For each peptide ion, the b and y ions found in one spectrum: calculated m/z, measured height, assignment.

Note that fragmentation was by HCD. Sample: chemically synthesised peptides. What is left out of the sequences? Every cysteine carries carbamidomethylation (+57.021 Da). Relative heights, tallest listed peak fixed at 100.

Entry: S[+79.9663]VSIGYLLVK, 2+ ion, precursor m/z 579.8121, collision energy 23
147.113; 20 [y1],
246.181; 10 [y2],
267.074; 32 [b2],
354.106; 20 [b3],
359.265; 7 [y3],
467.190; 5 [b4],
472.349; 8 [y4],
635.413; 8 [y5],
692.434; 100 [y6],
805.518; 35 [y7],
892.550; 69 [y8]

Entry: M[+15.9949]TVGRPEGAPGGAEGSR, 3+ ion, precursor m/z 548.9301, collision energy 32
175.119; 2 [y1],
249.090; 12 [b2],
319.172; 10 [y3],
348.159; 3 [b3],
365.678; 100 [y8 2+],
401.196; 1 [y9 2+],
422.703; 3 [b8 2+],
448.215; 7 [y4],
458.221; 4 [b9 2+],
519.252; 4 [y5],
542.755; 2 [y12 2+],
561.281; 2 [b5],
576.274; 15 [y6],
620.805; 1 [y13 2+],
633.295; 46 [y7],
649.316; 54 [y14 2+],
698.850; 75 [y15 2+],
730.348; 38 [y8],
749.374; 26 [y16 2+],
844.398; 3 [b8],
858.406; 3 [y10],
915.435; 20 [b9],
1084.502; 4 [y12]

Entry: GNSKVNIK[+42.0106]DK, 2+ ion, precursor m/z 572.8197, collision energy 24
147.113; 56 [y1],
172.072; 15 [b2],
259.104; 5 [b3],
262.140; 36 [y2],
387.199; 8 [b4],
432.245; 40 [y3],
443.771; 26 [y7 2+],
486.267; 24 [b5],
487.287; 67 [y8 2+],
544.309; 8 [y9 2+],
545.329; 19 [y4],
659.372; 62 [y5],
713.394; 19 [b7],
758.441; 100 [y6],
883.500; 27 [b8],
886.536; 15 [y7],
973.568; 17 [y8],
998.527; 33 [b9]